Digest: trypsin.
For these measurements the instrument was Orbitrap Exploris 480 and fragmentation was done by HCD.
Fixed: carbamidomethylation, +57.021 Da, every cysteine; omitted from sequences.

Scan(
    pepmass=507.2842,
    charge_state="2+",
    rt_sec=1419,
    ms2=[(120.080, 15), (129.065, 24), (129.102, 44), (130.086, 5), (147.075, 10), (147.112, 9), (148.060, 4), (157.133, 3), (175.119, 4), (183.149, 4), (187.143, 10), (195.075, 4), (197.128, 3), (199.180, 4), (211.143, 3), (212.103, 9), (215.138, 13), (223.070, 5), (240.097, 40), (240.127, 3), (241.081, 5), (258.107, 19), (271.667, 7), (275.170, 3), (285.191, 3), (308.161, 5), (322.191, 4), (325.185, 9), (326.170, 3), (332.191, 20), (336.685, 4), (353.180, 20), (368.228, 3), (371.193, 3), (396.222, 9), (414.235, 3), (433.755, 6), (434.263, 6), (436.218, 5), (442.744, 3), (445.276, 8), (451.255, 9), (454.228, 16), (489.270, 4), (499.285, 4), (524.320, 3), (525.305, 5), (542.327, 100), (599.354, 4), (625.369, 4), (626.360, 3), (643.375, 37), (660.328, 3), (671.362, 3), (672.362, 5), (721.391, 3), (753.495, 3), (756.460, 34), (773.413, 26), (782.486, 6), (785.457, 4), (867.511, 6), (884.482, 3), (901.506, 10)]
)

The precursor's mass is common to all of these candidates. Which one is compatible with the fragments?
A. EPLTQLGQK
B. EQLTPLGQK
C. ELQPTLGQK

EQLTPLGQK, labeled B. The b and y ions that match come to 4 for A, 11 for B and 7 for C.

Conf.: 0.99
Peak identities: 129.102 -> y1-H2O; 130.086 -> y1-NH3; 147.112 -> y1; 183.149 -> int PL-CO; 187.143 -> int LT-CO; 197.128 -> int LT-H2O; 211.143 -> int PL; 215.138 -> int LT; 240.097 -> b2-H2O; 241.081 -> b2-NH3; 258.107 -> b2; 271.667 -> y5^2; 275.170 -> y2; 322.191 -> y6^2; 332.191 -> y3; 353.180 -> b3-H2O; 371.193 -> b3; 396.222 -> int PLGQ; 433.755 -> y8-H2O^2; 445.276 -> y4; 454.228 -> b4-H2O; 525.305 -> y5-NH3; 542.327 -> y5; 625.369 -> y6-H2O; 643.375 -> y6; 721.391 -> b7-H2O; 756.460 -> y7